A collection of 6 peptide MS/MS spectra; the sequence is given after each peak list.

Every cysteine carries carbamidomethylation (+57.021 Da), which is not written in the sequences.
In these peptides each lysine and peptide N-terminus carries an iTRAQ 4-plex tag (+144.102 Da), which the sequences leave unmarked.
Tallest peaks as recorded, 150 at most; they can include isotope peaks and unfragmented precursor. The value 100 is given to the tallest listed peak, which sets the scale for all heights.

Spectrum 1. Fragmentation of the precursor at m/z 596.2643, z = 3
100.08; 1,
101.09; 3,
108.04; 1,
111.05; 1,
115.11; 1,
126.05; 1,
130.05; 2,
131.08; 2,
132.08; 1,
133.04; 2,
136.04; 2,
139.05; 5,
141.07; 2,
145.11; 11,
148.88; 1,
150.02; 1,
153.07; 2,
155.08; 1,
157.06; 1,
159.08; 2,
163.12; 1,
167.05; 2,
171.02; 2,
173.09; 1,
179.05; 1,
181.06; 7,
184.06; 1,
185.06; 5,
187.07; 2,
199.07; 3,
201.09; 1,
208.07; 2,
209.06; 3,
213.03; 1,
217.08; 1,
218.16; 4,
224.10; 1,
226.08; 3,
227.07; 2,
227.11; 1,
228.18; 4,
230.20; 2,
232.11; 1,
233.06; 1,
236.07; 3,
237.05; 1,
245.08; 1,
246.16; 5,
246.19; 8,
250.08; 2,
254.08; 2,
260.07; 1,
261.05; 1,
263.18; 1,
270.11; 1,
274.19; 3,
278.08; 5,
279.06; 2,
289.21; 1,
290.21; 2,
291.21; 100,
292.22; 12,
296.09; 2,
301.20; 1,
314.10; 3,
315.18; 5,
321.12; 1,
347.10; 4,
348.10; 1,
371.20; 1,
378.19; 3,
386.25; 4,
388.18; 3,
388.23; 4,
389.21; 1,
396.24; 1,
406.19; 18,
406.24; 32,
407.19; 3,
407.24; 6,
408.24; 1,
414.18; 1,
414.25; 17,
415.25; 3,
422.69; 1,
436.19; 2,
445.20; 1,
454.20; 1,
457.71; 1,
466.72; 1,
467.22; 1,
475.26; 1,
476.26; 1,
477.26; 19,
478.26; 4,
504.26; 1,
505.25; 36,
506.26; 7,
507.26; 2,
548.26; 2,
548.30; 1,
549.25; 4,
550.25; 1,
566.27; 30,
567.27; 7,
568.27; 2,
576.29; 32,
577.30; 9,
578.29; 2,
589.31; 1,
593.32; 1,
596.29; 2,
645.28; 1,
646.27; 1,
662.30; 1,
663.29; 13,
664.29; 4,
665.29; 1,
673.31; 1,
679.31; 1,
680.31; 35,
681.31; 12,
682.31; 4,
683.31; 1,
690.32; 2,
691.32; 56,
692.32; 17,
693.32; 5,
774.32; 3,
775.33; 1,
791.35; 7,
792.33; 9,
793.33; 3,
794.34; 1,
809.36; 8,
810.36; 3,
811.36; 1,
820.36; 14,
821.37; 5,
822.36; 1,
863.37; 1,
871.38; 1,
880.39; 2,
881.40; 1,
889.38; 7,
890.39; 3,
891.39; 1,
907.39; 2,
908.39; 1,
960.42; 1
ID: TCVADESAENCDK
How sure: firm
Annotated peaks:
tag reporter 115.11
int. SA-CO 131.08
Imm-C(cam) 133.04
int. SA-H2O 141.07
cleaved tag 145.11
int. SA 159.08
int. AE-CO 173.09
int. AD 187.07
int. ES-H2O 199.07
int. AE 201.09
int. ES 217.08
a1 218.16
int. DE-H2O 227.07
int. DE 245.08
b1 246.16
y1-NH3 274.19
y1 291.21
y1 M+1 292.22
a2 378.19
b2-H2O 388.18
y2-H2O 388.23
y2-NH3 389.21
b2 406.19
y2 406.24
b2 M+1 407.19
y2 M+1 407.24
y2 M+2 408.24
a3 477.26
a3 M+1 478.26
b3 505.25
b3 M+1 506.26
b3 M+2 507.26
y3-H2O 548.26
y3-NH3 549.25
y3-NH3 M+1 550.25
y3 566.27
y3 M+1 567.27
y3 M+2 568.27
b4 576.29
b4 M+1 577.30
b4 M+2 578.29
y4-H2O 662.30
y4-NH3 663.29
y4-NH3 M+1 664.29
y4-NH3 M+2 665.29
b5-H2O 673.31
y4 680.31
y4 M+1 681.31
y4 M+2 682.31
y4 M+3 683.31
b5 691.32
b5 M+1 692.32
b5 M+2 693.32
y5-H2O 791.35
y5-NH3 792.33
y5-NH3 M+1 793.33
y5 809.36
y5 M+1 810.36
y5 M+2 811.36
b6 820.36
b6 M+1 821.37
b6 M+2 822.36
y6-NH3 863.37
y6 880.39
y6 M+1 881.40
b7-H2O 889.38
b7-H2O M+1 890.39
b7-H2O M+2 891.39
b7 907.39
b7 M+1 908.39
b8-H2O 960.42

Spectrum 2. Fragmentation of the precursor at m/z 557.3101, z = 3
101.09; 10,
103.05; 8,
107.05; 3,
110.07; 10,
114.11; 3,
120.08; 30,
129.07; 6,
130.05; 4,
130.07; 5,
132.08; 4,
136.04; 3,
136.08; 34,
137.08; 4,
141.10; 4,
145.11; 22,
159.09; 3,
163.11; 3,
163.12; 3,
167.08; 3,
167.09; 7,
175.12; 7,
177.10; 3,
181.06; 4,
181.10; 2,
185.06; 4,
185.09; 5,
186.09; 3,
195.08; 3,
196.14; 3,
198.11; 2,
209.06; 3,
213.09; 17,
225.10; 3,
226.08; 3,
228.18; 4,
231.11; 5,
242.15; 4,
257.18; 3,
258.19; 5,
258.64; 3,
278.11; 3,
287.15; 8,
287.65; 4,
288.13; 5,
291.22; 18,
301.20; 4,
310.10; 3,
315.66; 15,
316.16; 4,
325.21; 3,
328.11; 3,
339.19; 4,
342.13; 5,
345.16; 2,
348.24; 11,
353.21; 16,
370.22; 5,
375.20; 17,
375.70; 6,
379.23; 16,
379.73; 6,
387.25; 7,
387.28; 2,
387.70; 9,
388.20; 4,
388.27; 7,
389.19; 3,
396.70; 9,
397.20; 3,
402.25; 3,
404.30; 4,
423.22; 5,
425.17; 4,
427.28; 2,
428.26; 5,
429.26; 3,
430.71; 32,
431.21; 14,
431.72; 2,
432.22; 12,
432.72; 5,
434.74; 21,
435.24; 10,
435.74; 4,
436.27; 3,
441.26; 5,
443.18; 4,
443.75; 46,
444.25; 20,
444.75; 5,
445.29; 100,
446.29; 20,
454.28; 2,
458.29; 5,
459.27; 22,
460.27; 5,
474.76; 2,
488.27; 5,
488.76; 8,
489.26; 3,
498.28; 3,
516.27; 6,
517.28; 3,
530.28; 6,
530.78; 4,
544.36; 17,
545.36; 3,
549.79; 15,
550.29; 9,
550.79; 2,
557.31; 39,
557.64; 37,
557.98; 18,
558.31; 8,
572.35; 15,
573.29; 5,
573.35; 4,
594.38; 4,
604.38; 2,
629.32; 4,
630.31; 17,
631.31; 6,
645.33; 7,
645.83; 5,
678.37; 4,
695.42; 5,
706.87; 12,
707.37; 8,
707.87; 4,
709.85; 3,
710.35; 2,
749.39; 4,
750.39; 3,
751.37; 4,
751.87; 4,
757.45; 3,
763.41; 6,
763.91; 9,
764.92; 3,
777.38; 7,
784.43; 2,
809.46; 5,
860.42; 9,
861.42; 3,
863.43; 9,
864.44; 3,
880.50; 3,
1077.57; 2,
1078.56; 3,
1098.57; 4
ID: ISNIPDEYFKR
How sure: firm
Annotated peaks:
tag reporter 114.11
Imm-F 120.08
Imm-Y 136.08
Imm-Y M+1 137.08
cleaved tag 145.11
y1 175.12
b1 258.19
int. PDE 342.13
y4++ 379.23
y4++ M+1 379.73
y5-H2O++ 434.74
y5-H2O++ M+1 435.24
y5-H2O++ M+2 435.74
b3-H2O 441.26
y5++ 443.75
y5++ M+1 444.25
y5++ M+2 444.75
b3 459.27
b3 M+1 460.27
a4 544.36
a4 M+1 545.36
y7++ 549.79
y7++ M+1 550.29
y7++ M+2 550.79
parent+++ 557.31
parent+++ M+1 557.64
parent+++ M+2 557.98
parent+++ M+3 558.31
b4 572.35
b4 M+1 573.35
y3 594.38
y10++ 706.87
y10++ M+1 707.37
y4 757.45
b6 784.43
y7 1098.57

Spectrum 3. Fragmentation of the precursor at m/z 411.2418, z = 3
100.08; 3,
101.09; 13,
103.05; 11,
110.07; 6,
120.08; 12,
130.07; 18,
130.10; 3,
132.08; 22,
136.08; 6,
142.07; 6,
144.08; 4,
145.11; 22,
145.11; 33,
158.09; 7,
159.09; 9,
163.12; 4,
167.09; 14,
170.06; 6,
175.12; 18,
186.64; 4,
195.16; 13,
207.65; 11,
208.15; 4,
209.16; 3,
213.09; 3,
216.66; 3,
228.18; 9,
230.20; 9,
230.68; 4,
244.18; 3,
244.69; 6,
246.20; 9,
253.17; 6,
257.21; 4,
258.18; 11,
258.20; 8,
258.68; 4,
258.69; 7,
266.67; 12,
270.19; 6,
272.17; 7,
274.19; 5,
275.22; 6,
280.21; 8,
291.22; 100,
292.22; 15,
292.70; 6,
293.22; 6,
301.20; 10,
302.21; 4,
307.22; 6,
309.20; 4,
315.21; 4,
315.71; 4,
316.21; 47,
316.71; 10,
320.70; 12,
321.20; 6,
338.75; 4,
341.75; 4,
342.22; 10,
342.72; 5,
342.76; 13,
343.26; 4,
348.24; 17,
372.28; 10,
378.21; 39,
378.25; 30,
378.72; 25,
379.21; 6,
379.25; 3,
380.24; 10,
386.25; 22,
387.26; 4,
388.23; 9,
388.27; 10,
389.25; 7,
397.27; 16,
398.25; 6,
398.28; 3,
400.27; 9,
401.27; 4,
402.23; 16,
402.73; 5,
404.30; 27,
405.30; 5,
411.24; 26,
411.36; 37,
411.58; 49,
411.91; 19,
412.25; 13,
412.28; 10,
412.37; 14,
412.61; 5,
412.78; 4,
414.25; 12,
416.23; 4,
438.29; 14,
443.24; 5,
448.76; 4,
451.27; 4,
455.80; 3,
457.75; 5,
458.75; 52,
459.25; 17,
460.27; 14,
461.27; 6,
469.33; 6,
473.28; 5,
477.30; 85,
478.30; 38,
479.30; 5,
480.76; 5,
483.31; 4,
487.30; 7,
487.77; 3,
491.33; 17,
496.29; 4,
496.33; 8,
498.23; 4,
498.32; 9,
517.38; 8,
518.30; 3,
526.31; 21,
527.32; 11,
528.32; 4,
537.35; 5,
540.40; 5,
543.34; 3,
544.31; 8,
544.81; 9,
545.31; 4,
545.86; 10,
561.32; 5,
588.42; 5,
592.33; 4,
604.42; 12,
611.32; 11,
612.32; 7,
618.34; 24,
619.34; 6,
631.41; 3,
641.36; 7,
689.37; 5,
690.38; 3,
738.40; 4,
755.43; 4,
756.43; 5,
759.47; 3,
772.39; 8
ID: LREPDWK
How sure: good
Annotated peaks:
Imm-W 159.09
b2++ 207.65
b2++ M+1 208.15
a1 230.20
b1 258.20
b3++ 272.17
y1-NH3 274.19
y1 291.22
y1 M+1 292.22
y1 M+2 293.22
b4++ 320.70
b4++ M+1 321.20
b5++ 378.21
b5++ M+1 378.72
b5++ M+2 379.21
b2-NH3 397.27
b2-NH3 M+1 398.28
parent+++ 411.24
y2-NH3 460.27
y2-NH3 M+1 461.27
y2 477.30
y2 M+1 478.30
y2 M+2 479.30
y6++ 487.77
int. REPD 498.23
b3-NH3 526.31
b3-NH3 M+1 527.32
b3-NH3 M+2 528.32
b3 543.34
y3 592.33
y4 689.37
y4 M+1 690.38
b5-NH3 738.40
b5 755.43

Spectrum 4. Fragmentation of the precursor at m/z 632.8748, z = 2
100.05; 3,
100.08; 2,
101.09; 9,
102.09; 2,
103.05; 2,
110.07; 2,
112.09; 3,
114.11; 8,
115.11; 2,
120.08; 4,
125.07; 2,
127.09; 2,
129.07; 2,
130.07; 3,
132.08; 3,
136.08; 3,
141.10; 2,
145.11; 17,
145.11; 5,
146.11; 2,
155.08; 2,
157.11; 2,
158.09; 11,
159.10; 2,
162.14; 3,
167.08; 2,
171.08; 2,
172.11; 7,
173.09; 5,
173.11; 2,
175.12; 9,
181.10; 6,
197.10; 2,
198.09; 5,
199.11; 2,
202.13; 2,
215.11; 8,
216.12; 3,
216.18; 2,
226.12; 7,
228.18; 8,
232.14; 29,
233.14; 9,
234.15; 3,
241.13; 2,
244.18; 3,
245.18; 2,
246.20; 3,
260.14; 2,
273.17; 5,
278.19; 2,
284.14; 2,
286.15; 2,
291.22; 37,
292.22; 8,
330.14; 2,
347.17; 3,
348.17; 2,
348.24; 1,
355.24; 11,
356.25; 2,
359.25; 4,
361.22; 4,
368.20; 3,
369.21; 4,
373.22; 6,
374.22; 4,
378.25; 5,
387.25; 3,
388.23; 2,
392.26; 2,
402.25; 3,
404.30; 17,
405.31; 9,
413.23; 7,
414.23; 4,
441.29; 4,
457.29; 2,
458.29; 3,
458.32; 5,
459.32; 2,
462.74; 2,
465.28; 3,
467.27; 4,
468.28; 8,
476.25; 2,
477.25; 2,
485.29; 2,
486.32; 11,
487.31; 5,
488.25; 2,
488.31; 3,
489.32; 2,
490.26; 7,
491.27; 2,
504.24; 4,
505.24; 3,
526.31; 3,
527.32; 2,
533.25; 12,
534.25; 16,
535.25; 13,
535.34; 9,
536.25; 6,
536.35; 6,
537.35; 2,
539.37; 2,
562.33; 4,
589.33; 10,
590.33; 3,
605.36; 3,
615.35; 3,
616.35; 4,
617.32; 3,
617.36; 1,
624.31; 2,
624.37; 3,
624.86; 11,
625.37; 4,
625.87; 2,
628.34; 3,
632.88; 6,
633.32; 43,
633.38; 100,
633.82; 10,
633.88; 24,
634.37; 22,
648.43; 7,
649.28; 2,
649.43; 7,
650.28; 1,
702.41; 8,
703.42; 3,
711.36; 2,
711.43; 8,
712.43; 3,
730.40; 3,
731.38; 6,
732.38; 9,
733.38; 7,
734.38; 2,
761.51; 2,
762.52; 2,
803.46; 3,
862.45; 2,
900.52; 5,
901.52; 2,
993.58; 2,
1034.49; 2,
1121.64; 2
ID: QACILMIK
How sure: good
Annotated peaks:
tag reporter 114.11
tag reporter 115.11
b1 273.17
y1 291.22
y1 M+1 292.22
y2 404.30
y2 M+1 405.31
a3 476.25
b3 504.24
b3 M+1 505.24
y3 535.34
y3 M+1 536.35
y3 M+2 537.35
a4 589.33
a4 M+1 590.33
b4 617.32
parent-NH3++ 624.37
parent++ 632.88
y4 648.43
a5 702.41
a5 M+1 703.42
b5 730.40
y5 761.51
y5 M+1 762.52

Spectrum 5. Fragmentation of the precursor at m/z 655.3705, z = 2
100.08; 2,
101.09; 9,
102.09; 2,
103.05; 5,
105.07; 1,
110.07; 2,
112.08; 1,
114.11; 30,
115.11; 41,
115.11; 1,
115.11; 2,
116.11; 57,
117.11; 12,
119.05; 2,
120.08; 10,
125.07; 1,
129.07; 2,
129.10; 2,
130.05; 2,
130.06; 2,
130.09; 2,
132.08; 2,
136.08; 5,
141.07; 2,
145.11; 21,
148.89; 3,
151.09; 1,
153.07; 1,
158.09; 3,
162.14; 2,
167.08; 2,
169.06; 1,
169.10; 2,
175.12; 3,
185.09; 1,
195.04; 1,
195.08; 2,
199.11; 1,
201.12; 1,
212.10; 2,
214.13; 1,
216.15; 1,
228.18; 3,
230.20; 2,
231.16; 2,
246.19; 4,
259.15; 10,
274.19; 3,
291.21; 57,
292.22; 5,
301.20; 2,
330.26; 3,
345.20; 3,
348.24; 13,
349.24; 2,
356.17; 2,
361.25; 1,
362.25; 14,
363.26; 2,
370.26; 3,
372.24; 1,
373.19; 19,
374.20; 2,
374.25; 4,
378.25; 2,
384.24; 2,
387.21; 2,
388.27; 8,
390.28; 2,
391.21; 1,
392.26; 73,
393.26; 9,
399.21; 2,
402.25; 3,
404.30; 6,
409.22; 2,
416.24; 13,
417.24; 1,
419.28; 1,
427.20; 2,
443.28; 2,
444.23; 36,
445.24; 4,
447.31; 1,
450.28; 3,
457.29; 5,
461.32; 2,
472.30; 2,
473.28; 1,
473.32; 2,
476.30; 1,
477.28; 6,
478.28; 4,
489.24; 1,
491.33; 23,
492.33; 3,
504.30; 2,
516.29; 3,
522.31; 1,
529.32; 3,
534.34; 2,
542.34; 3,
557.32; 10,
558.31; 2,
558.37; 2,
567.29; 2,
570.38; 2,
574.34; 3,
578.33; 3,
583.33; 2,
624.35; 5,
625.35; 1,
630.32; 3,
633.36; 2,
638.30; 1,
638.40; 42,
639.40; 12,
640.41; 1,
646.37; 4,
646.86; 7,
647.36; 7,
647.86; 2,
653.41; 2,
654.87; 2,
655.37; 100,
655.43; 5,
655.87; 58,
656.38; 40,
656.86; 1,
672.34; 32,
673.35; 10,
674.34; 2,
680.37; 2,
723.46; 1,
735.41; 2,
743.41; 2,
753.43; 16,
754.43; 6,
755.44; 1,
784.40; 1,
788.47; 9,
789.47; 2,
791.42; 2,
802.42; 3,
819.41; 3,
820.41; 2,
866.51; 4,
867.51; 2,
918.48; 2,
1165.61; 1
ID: NNALDFVTK
How sure: firm
Annotated peaks:
tag reporter 114.11
tag reporter 115.11
tag reporter 115.11
tag reporter 115.11
tag reporter 116.11
tag reporter 117.11
Imm-F 120.08
cleaved tag 145.11
int. VT 201.12
a1 231.16
b1 259.15
y1-NH3 274.19
y1 291.21
y1 M+1 292.22
a2 345.20
b2-NH3 356.17
b2 373.19
b2 M+1 374.20
y2-H2O 374.25
y2 392.26
y2 M+1 393.26
a3 416.24
a3 M+1 417.24
b3-NH3 427.20
b3 444.23
b3 M+1 445.24
y3-H2O 473.32
y3 491.33
y3 M+1 492.33
a4 529.32
b4 557.32
y4 638.40
y4 M+1 639.40
y4 M+2 640.41
parent-H2O++ 646.37
parent-NH3++ 646.86
parent-NH3++ M+1 647.36
parent-NH3++ M+2 647.86
parent++ 655.37
parent++ M+1 655.87
parent++ M+2 656.38
b5 672.34
b5 M+1 673.35
b5 M+2 674.34
y5-H2O 735.41
y5 753.43
y5 M+1 754.43
y5 M+2 755.44
a6 791.42
b6 819.41
b6 M+1 820.41
y6 866.51
y6 M+1 867.51
b7 918.48

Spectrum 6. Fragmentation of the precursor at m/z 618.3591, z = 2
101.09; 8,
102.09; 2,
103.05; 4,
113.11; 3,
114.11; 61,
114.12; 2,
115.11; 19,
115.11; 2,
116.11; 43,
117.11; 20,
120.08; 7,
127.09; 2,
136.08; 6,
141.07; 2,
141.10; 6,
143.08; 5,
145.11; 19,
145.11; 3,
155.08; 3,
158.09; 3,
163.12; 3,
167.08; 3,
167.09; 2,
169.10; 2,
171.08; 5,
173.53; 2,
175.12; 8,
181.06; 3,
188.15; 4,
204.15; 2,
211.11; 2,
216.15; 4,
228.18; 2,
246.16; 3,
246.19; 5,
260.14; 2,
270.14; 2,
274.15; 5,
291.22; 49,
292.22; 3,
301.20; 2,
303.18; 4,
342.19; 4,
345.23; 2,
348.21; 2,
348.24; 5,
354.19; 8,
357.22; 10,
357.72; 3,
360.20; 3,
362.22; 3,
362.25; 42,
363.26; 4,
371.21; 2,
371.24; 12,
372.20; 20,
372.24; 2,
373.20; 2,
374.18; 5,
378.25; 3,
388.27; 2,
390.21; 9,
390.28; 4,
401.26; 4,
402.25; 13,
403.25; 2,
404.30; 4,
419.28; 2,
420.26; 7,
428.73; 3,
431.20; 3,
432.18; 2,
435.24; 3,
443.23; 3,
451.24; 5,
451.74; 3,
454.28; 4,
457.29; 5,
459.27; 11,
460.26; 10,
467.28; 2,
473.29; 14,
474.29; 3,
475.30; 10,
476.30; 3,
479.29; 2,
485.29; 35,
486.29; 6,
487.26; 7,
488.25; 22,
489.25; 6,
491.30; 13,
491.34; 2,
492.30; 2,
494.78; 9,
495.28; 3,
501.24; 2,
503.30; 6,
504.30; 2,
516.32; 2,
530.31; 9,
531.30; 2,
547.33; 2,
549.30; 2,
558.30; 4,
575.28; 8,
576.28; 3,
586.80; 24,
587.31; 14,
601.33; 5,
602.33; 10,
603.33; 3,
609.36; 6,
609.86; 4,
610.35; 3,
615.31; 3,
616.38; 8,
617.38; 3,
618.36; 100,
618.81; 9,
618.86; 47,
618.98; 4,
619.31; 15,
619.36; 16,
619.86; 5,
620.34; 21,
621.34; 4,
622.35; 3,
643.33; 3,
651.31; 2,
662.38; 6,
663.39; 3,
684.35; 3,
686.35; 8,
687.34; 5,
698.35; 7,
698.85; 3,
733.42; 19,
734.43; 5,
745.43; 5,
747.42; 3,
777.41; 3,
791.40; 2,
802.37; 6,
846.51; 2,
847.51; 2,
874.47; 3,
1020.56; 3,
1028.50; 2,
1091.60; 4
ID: ASSLIEEAK
How sure: firm
Annotated peaks:
tag reporter 114.11
tag reporter 114.12
tag reporter 115.11
tag reporter 115.11
tag reporter 116.11
tag reporter 117.11
cleaved tag 145.11
a1 188.15
b1 216.15
y1 291.22
y1 M+1 292.22
b2 303.18
y2-NH3 345.23
a3 362.22
y2 362.25
y2 M+1 363.26
b3-H2O 372.20
b3-H2O M+1 373.20
b3 390.21
y7++ 467.28
y3-H2O 473.29
y3-H2O M+1 474.29
a4 475.30
a4 M+1 476.30
b4-H2O 485.29
b4-H2O M+1 486.29
y3 491.30
y3 M+1 492.30
b4 503.30
b4 M+1 504.30
y4-H2O 602.33
y4-H2O M+1 603.33
parent-H2O++ 609.36
parent-H2O++ M+1 609.86
parent-H2O++ M+2 610.35
b5 616.38
b5 M+1 617.38
parent++ 618.36
parent++ M+1 618.86
parent++ M+2 619.36
y4 620.34
y4 M+1 621.34
y4 M+2 622.35
y5 733.42
y5 M+1 734.43
b6 745.43
y6 846.51
y6 M+1 847.51
b7 874.47
y8 1020.56

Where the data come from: Derived from Homo sapiens. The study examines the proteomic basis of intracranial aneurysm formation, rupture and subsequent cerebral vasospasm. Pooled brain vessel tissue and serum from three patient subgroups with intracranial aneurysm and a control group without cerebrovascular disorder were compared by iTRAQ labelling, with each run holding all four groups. Conditions of this sample: material: brain vessel tissue; groups in itraq mix: control and three intracranial aneurysm subgroups (pooled). Digestion protease: trypsin. Instrument used: LTQ Orbitrap. Fragmentation used: HCD.